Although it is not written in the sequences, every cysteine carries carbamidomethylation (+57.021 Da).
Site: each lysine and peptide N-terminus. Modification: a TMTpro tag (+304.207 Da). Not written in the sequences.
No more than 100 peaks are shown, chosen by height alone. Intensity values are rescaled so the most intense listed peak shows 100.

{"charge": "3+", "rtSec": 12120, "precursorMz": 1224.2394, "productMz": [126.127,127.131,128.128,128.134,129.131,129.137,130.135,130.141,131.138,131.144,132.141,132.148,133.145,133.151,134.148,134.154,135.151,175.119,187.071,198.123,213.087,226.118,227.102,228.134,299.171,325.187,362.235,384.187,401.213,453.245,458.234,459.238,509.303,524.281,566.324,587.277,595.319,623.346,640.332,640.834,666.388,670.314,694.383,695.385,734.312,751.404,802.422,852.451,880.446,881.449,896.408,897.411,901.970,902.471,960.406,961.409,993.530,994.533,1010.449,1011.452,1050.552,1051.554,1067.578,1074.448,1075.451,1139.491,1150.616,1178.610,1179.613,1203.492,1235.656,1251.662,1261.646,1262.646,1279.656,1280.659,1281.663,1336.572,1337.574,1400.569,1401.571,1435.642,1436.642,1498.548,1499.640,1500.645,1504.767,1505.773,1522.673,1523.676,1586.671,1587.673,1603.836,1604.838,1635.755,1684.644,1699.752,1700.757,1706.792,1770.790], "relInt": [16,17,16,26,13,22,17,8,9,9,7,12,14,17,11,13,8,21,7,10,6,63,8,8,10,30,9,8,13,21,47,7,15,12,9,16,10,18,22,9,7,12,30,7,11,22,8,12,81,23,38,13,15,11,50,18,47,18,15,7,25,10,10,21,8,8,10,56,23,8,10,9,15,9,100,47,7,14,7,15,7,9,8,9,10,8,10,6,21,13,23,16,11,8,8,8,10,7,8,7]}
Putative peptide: GFGGAGELGQTPQVQAALSVS[Phospho]QENPEM[Oxidation]EGPER, 99%
Chemical formula: C145[13C]7H242N41[15N]2O58PS | Precursor error: +0.6 ppm | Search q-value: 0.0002 | Protein: Golgi membrane protein 1 (GOLM1, Q8NBJ4) | Taxon: Homo sapiens | Order not fixed by the main ion series: P12-Q13, Q15-L18, S19-V20, S21-Q22, P25-E26, P30-E31
Fragment assignments:
126.127 reporter
127.131 reporter
128.128 reporter
128.134 reporter
129.131 reporter
129.137 reporter
130.135 reporter
130.141 reporter
131.138 reporter
131.144 reporter
132.141 reporter
132.148 reporter
133.145 reporter
133.151 reporter
134.148 reporter
134.154 reporter
135.151 reporter
175.119 y1
187.071 internal GE
198.123 internal PQ-CO
226.118 internal PQ
227.102 internal PE
228.134 internal QV
299.171 internal LGQ
325.187 internal PQV
362.235 b1
384.187 y3-NH3
401.213 y3
453.245 internal PQVQ
458.234 y4
459.238 y4 iso1
509.303 b2
524.281 internal PQVQA
566.324 b3
587.277 y5
595.319 internal PQVQAA
623.346 b4
666.388 a5
670.314 y6-CH4SO
694.383 b5
695.385 b5 iso1
734.312 y6
751.404 b6
852.451 a7
880.446 b7
881.449 b7 iso1
896.408 y8-CH4SO
897.411 y8-CH4SO iso1
960.406 y8
961.409 y8 iso1
993.530 b8
994.533 b8 iso1
1010.449 y9-CH4SO
1011.452 y9-CH4SO iso1
1050.552 b9
1051.554 b9 iso1
1074.448 y9
1075.451 y9 iso1
1139.491 y20-NH3²⁺
1150.616 a10
1178.610 b10
1179.613 b10 iso1
1203.492 y10
1251.662 a11
1261.646 b11-H2O
1262.646 b11-H2O iso1
1279.656 b11
1280.659 b11 iso1
1281.663 b11 iso2
1400.569 y12-H3PO4
1401.571 y12-H3PO4 iso1
1498.548 y12
1499.640 y13-H3PO4
1500.645 y13-H3PO4 iso1
1504.767 b13
1505.773 b13 iso1
1586.671 y14-H3PO4
1587.673 y14-H3PO4 iso1
1603.836 b14
1604.838 b14 iso1
1684.644 y14
1699.752 y15-H3PO4
1700.757 y15-H3PO4 iso1
1770.790 y16-H3PO4

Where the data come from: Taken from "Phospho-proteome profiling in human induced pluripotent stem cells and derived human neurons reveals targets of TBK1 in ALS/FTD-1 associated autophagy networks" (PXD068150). The biological source of the sample is Homo sapiens. The sample: method: TMTpro 18-plex, Orbitrap HCD MS2. Digestion enzyme: trypsin. MS2 fragmentation method: HCD.